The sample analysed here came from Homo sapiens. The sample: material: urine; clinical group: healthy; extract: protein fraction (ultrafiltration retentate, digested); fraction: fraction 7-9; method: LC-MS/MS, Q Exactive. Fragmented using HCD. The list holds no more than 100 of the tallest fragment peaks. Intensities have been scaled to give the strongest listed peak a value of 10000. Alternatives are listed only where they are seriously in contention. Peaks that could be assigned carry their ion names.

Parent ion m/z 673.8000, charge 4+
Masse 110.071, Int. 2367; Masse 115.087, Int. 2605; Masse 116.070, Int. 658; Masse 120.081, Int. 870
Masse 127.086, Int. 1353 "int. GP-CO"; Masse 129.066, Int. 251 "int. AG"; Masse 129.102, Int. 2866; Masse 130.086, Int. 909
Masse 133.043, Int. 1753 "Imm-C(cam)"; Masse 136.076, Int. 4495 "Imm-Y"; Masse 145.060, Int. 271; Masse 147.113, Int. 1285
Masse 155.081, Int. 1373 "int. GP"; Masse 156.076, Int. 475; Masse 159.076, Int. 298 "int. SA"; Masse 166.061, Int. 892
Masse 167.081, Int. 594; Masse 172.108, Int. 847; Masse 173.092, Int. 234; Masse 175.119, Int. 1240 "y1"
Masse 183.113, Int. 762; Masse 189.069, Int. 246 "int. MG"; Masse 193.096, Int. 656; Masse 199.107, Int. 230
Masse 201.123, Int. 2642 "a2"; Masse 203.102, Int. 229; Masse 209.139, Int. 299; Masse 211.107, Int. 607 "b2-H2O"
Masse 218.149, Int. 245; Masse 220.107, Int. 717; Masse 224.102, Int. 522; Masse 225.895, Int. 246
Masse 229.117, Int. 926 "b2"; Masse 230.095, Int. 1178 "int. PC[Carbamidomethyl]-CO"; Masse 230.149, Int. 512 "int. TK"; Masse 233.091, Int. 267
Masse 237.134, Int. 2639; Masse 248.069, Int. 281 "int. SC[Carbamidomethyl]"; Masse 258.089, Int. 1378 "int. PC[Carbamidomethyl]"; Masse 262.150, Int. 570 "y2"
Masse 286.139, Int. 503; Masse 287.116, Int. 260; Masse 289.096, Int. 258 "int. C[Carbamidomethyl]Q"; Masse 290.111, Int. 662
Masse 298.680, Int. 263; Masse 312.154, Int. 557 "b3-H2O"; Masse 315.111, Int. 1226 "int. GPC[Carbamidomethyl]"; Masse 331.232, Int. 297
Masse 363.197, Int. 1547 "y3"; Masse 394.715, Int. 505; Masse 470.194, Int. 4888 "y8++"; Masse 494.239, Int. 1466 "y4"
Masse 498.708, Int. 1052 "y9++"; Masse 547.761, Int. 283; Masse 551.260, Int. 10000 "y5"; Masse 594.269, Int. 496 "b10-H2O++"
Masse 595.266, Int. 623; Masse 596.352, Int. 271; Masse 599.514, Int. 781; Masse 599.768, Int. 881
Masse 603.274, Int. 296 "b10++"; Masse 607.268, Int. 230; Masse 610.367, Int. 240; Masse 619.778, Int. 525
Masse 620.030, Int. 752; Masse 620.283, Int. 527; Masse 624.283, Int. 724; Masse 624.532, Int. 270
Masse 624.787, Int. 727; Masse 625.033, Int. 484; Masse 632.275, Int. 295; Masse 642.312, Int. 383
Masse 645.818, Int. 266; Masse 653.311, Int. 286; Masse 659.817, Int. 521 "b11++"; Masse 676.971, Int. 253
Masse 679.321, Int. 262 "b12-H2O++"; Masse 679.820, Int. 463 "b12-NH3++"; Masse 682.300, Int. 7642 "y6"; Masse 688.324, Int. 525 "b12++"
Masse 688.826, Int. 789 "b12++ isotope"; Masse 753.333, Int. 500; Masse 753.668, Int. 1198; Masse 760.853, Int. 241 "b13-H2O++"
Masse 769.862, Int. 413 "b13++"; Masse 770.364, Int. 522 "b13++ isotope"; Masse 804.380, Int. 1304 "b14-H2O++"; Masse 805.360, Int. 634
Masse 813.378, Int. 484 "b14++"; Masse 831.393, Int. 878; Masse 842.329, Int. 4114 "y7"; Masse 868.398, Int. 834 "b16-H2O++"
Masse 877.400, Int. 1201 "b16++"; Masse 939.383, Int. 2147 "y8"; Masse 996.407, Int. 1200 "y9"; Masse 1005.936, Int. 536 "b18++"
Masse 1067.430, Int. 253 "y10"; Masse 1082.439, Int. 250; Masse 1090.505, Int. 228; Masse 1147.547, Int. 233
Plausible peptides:
1) EVTKKEDSC[Carbamidomethyl]QLGYSAGPC[Carbamidomethyl]MGMTSR | very strong
PTMs: carbamidomethylation on C9 and carbamidomethylation on C18 | Monoisotopic mass: 2691.1761 Da | Error: -1.9 ppm | Matched intensity: 64% | Bonds covered: 15 of 23 | Protein match: Protein AMBP (AMBP, P02760) | Protein positions: 223-246 | Observed mass: 2691.171 Da